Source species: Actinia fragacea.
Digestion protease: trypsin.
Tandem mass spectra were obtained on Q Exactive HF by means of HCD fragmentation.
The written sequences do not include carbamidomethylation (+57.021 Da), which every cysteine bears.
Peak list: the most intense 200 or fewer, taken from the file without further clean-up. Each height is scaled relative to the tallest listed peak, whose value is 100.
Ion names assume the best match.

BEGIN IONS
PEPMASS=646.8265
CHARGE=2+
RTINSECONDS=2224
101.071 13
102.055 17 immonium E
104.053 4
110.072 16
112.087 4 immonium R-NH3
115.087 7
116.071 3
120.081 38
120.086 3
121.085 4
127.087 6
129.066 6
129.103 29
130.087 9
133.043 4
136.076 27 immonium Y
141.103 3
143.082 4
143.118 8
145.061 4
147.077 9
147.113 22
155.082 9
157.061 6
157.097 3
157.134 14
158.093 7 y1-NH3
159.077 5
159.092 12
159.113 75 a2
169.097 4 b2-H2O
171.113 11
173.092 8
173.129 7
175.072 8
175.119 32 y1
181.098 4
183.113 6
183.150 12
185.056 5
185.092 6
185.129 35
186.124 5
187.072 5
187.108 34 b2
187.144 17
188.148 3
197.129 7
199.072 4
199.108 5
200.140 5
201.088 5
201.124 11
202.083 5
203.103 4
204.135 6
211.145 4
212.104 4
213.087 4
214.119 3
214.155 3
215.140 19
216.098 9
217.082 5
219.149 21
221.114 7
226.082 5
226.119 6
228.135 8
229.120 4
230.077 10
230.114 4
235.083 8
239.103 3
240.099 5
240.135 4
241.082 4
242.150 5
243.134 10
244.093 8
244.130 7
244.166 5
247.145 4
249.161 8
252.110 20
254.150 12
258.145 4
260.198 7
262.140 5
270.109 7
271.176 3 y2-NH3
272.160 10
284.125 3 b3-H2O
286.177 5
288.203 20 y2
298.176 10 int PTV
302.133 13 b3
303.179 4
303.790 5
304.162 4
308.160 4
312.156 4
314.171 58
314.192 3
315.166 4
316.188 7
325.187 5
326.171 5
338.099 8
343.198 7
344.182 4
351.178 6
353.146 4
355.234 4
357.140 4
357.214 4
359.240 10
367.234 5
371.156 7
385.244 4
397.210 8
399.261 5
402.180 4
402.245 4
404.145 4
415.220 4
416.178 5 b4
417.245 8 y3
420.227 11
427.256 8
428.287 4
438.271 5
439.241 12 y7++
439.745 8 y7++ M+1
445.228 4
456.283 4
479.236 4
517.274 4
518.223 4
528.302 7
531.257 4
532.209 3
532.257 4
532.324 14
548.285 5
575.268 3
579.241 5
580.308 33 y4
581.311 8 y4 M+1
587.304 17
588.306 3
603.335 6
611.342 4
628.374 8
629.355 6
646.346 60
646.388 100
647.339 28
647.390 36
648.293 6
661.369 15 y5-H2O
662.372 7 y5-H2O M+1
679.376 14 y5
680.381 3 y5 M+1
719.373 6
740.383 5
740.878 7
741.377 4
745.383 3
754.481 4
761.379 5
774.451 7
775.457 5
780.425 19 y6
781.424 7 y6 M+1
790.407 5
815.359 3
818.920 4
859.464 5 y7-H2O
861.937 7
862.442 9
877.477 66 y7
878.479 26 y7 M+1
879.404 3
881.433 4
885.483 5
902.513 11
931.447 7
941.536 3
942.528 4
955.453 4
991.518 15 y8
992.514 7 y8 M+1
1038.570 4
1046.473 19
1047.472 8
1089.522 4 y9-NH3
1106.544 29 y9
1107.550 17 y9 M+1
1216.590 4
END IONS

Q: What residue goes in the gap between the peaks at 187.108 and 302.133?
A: Between the peaks lies a gap of 115.025, matching aspartate (D), for which the residue mass is 115.027.

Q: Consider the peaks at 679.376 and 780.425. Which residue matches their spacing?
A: Gap 101.049: threonine (T), residue mass 101.048.

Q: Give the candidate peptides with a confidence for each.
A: SVDNPTVYEIR (confident)